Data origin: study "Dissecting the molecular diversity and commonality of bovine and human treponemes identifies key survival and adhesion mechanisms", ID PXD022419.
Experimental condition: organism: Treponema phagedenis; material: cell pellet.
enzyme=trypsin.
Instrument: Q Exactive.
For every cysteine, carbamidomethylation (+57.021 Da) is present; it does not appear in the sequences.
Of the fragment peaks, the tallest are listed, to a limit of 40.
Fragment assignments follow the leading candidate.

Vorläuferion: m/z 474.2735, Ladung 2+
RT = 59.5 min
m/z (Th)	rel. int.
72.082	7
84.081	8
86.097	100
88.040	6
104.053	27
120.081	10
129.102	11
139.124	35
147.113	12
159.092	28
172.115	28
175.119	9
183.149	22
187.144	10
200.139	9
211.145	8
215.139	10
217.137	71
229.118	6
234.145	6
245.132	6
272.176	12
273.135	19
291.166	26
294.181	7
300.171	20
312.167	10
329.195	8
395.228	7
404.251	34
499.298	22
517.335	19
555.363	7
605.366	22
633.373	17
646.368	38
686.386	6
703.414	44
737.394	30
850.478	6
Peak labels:
84.081  imm. K-NH3
86.097  imm. L/I
129.102  y1-H2O
147.113  y1
404.251  y3
517.335  y4
646.368  y5
Peptide candidates: {"SLTEIKEK": "75%", "something unlisted": "25%"}
Precursor neutral mass: 946.532 Da